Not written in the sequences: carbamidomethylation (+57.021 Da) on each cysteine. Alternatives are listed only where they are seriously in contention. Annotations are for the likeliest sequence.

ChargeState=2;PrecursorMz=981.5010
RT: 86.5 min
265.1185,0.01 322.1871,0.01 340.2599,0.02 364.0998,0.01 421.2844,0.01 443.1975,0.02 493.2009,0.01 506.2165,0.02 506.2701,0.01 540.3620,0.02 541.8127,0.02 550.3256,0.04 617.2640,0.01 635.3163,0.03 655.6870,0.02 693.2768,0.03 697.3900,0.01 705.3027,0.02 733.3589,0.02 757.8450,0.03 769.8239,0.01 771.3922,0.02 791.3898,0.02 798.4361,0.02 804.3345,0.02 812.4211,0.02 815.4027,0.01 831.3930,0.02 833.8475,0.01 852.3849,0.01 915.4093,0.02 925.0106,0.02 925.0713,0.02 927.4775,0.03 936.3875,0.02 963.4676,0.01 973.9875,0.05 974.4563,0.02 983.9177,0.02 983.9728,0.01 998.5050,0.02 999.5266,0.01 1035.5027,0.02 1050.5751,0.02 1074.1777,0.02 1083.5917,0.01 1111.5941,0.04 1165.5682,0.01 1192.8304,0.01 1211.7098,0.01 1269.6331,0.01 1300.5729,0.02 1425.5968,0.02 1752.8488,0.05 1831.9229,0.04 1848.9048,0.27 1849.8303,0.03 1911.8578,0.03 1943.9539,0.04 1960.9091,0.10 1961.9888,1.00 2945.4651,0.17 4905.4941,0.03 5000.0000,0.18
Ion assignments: 322.1871: y2 +FR, 635.3163: y5 +SPE, 1035.5027: y9, 1848.9048: y16, 421.2844: b4, 550.3256: b5 +E, 697.3900: b6 +F, 798.4361: b7 +T, 927.4775: b8 +E, 998.5050: b9 +A, 1111.5941: b10 +L, 1961.9888: precursor
Peptide call: LPPLEFTEALTDSPEFR [99%]
Modified residues: none
Chemical formula: C90H136N20O29
Monoisotopic mass: 1960.9782 Da
Precursor error: +4.7 ppm
Bond coverage: 10 of 16
Measured neutral mass: 1960.987 Da
Order taken from the database: P2-L4, T11-D12, S13-E15, F16-R17

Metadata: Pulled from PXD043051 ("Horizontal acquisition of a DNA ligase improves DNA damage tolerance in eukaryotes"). Sample from Adineta vaga. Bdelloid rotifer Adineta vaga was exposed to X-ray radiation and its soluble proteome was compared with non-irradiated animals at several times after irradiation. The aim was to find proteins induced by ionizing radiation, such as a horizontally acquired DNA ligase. Recorded for this sample: material: whole animal soluble protein extract. The sample was digested using trypsin. Measured on timsTOF Pro.